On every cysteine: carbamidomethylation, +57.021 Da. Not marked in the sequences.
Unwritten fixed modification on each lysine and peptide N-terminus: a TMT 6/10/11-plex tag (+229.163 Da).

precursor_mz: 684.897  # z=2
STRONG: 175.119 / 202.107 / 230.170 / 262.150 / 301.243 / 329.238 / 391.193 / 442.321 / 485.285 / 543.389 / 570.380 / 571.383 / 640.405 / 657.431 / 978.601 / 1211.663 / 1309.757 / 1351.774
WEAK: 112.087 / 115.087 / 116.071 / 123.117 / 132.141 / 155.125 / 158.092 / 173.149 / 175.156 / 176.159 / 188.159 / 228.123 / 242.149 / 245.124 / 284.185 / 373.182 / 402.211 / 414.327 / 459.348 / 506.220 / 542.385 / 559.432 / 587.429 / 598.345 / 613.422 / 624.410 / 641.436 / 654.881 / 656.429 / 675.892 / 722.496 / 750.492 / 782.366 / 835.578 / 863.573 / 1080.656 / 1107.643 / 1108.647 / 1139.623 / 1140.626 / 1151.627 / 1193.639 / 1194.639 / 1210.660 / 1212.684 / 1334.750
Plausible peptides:
1. KYLDESR | 0.99
Modifications: only the fixed ones
Matched intensity: 29%
Bond coverage: 6 of 6
Annotation:
230.170 intact tag
262.150 y(2)
391.193 y(3)
978.601 b(4)
175.119 y(1)
587.429 b(1)
1107.643 b(5)
112.087 immonium R-NH3
750.492 b(2)
373.182 y(3)-H2O
158.092 y(1)-NH3
559.432 a(1)
782.366 y(6)
245.124 y(2)-NH3
722.496 a(2)
863.573 b(3)
675.892 parent-H2O++
506.220 y(4)
835.578 a(3)

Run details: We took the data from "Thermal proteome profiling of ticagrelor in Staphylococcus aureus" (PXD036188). The sample was obtained from Staphylococcus aureus. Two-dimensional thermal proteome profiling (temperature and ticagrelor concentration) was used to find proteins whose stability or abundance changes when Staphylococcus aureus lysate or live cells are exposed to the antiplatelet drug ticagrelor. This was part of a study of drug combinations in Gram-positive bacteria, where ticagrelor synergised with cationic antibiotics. Digest: trypsin. Spectra from Q Exactive.